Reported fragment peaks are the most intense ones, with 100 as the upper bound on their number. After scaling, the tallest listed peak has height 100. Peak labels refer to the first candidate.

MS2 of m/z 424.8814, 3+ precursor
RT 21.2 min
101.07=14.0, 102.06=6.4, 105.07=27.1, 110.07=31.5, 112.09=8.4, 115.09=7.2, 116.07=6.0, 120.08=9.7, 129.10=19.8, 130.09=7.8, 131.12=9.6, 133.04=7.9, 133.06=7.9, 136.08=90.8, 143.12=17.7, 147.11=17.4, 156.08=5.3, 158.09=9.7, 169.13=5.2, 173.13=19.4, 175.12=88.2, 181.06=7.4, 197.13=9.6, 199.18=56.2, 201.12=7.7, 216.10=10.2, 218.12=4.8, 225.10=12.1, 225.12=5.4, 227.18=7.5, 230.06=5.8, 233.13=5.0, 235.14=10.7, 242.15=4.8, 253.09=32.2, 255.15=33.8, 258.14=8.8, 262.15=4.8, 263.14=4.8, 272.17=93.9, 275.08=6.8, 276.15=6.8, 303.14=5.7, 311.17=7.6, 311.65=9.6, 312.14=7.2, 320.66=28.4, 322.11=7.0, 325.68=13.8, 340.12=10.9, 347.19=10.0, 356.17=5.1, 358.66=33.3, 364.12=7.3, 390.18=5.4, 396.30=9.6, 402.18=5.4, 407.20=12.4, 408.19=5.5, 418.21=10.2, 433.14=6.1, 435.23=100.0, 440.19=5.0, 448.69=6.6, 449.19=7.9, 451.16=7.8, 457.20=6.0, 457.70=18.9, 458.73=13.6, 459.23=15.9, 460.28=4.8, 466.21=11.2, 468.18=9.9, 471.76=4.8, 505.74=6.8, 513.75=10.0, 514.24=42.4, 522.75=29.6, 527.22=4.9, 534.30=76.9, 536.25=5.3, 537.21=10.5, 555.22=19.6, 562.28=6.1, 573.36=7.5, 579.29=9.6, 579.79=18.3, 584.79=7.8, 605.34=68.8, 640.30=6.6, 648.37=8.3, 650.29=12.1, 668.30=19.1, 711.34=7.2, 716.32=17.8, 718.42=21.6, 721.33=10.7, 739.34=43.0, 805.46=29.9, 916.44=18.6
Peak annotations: y1 175.12 | y2 272.17 | y3 435.23 | y3²⁺ 218.12 | y4 534.30 | y5 605.34 | y6 718.42 | y7 805.46 | y8²⁺ 471.76 | b2 216.10 | b4 468.18 | b5 555.22 | b6 668.30 | b7 739.34 | y1-NH3 158.09 | y2-NH3 255.15 | y3-NH3 418.21 | y10-NH3²⁺ 584.79 | b4-NH3 451.16 | b5-H2O 537.21 | b6-H2O 650.29 | b7-H2O 721.33 | a4 440.19 | a5 527.22 | a6 640.30 | a7 711.34 | internal-SL-CO 173.13 | internal-SL 201.12 | internal-HS 225.10 | internal-VY-CO 235.14 | internal-DH 253.09 | internal-VY 263.14 | internal-DHS-H2O 322.11 | internal-DHS 340.12 | Q immonium 101.07 | H immonium 110.07 | R-NH3 immonium 112.09 | Y immonium 136.08
Proposed sequence: SQDHSLAVYPR (confidence 0.99)
Monoisotopic mass: 1271.6258 Da; Precursor mass error: -2.7 ppm; Explained intensity: 57%; Backbone bonds with an ion: 9 of 10; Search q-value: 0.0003; From protein: Transcriptional regulator MraZ (mraZ, P9WJN9); Protein positions: 35-45; Protein's organism: Mycobacterium tuberculosis; Neutral mass: 1271.622 Da

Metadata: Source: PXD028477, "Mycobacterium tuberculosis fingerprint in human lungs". Species listed for the study: Homo sapiens and Mycobacterium tuberculosis H37Rv. Sample conditions: material: exhaled breath condensate; extract: total protein, trypsin digest. The digesting enzyme was trypsin. MS/MS acquired on Q Exactive HF-X.